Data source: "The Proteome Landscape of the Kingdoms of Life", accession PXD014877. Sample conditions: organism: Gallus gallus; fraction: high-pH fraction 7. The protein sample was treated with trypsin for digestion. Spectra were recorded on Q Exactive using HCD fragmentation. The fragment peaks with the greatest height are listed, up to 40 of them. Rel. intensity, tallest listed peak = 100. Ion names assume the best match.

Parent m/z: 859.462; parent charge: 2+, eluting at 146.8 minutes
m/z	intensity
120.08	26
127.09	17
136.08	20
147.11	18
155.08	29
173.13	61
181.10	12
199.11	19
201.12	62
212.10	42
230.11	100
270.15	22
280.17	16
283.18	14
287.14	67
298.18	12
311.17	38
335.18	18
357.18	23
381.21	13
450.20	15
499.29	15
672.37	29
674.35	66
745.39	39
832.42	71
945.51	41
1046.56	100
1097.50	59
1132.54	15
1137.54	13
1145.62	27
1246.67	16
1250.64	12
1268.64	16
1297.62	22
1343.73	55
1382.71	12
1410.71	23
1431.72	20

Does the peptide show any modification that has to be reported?
None to report.

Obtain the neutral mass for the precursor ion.
1716.909 Da, which is the difference m/z − 1.00728 multiplied by 2.

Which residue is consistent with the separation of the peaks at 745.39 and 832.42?
The two peaks differ by 87.03; this matches serine (S), residue mass 87.03.

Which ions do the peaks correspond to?
147.11 (y1), 335.18 (y3), 674.35 (y6), 745.39 (y7), 832.42 (y8), 945.51 (y9), 1046.56 (y10), 1145.62 (y11), 1246.67 (y12), 1343.73 (y13), 201.12 (b2), 270.15 (b3-H2O), 357.18 (b4-H2O), 173.13 (a2), 181.10 (int(PT-H2O)), 199.11 (int(PT)), 280.17 (int(PTV-H2O)), 298.18 (int(PTV))

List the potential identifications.
SLSSPTVTLSAPLEGMK
Match confidence: 0.90
Could also be: none close

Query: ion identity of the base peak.
Ion: y10. m/z: 1046.56. Corresponds to the last 10 residues (TLSAPLEGMK), charge 1+.

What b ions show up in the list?
b2.

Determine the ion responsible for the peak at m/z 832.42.
mz=832.42; ion=y8; description=the last 8 residues (SAPLEGMK), charge 1+